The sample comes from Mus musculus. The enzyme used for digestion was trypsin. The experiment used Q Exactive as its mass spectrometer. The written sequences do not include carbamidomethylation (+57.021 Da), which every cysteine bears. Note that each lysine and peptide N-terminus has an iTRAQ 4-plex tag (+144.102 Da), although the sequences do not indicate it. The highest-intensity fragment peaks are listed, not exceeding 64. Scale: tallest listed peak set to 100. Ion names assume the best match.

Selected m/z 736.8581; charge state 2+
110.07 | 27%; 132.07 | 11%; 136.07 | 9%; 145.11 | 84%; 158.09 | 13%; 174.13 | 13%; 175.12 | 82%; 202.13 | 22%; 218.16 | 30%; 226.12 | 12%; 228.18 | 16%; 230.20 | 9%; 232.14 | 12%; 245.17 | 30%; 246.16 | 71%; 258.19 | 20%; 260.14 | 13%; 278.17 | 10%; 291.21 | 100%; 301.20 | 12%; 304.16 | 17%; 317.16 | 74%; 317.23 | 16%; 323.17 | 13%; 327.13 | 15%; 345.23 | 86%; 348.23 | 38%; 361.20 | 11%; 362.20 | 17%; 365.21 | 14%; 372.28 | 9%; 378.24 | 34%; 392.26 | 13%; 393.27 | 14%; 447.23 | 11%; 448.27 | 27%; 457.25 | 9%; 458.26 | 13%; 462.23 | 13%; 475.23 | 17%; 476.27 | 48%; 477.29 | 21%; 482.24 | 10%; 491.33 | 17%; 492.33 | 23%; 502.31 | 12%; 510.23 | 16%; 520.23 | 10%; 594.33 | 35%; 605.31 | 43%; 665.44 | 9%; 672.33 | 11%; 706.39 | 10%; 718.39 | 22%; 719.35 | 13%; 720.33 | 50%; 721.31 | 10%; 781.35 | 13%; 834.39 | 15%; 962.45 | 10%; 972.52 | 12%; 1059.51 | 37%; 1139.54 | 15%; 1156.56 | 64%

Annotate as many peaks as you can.
y1 +R at 175.12 | y2 +E at 304.16 | y4 +SE at 520.23 | y6 +SN at 721.31 | y7 +L at 834.39 | y8 +Q at 962.45 | y9 +P at 1059.51 | y10 +P at 1156.56 | b1 +G at 202.13 | b2 +D at 317.16 | y1-NH3 at 158.09 | y10-NH3 at 1139.54 | a1 at 174.13 | internal-PPQ at 323.17 | intact tag at 145.11

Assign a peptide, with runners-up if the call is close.
GDPPQLSNSEER (prob. 0.99)